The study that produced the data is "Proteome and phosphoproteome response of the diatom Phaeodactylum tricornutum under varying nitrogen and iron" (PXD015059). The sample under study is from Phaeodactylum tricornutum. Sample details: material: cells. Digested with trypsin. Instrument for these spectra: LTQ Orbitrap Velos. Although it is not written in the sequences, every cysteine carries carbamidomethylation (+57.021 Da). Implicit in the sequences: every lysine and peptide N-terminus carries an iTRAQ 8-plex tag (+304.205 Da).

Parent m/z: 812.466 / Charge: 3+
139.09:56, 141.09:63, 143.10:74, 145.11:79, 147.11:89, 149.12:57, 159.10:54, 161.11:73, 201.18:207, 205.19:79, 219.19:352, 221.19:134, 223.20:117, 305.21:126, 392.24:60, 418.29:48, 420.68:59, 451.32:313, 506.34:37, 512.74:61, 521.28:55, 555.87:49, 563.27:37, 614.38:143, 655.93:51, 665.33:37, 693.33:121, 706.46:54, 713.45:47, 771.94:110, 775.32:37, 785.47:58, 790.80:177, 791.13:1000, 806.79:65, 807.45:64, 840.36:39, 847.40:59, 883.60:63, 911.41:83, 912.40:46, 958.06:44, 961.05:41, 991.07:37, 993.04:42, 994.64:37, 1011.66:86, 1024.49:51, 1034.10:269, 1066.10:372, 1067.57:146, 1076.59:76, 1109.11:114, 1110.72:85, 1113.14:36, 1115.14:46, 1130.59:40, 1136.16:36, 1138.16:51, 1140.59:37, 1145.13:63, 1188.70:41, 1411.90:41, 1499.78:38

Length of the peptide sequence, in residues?
14 residues long.

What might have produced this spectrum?
SEGDM(+15.99)ALTSLVQKK [very strong]

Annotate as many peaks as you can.
305.21: tag ion
392.24: b1+
451.32: y1+
506.34: y3++
521.28: b2+
555.87: y4++
655.93: y6++
665.33: a4+
693.33: b4+
706.46: y7++
791.13: parent-CH4SO+++
806.79: parent-NH3+++
840.36: b5+
847.40: b6-CH4SO+
883.60: y2+
911.41: b6+
958.06: y12++
993.04: b13++
994.64: y3-NH3+
1011.66: y3+
1024.49: b7+
1110.72: y4+
1411.90: y7+

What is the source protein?
40S ribosomal protein S21 (PTTT1_LOCUS33654, A0A8J9SAC0), residues 63 to 76.

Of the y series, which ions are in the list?
y1, y2, y3, y4, y6, y7 and y12.